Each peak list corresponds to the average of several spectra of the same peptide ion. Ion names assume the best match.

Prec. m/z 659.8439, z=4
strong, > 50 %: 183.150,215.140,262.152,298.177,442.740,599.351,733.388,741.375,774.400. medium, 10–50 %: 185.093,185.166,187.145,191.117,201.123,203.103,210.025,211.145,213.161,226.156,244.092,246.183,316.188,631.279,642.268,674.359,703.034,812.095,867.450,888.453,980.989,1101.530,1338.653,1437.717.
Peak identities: 183.150 internal-LP-CO, 185.093 b2-H2O, 185.166 internal-IV-CO, 187.145 internal-TI-CO, 203.103 b2, 211.145 internal-LP, 213.161 internal-IV, 215.140 internal-TI, 262.152 y2, 298.177 b3-H2O, 316.188 b3, 442.740 y7++, 703.034 y18+++, 741.375 y19+++, 774.400 y20+++, 812.095 y21+++, 867.450 y7-NH3, 888.453 y15-NH3++
Peptide call: TTIVDSNLPVARPSWDHSRLESR, probability 0.90
Modifications: none; Chemical formula: C113H182N36O37; Calculated monoisotopic mass: 2635.3467 Da; Share of listed intensity explained: 65%; Cleavages seen: 6 of 22; Protein match: D-mannonate oxidoreductase (uxuB, P39160); Location: 2-24; Stretches of unproven order: S6-D16, H17-E21, S22-R23

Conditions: Species: Escherichia coli. Precursor fragmentation: HCD.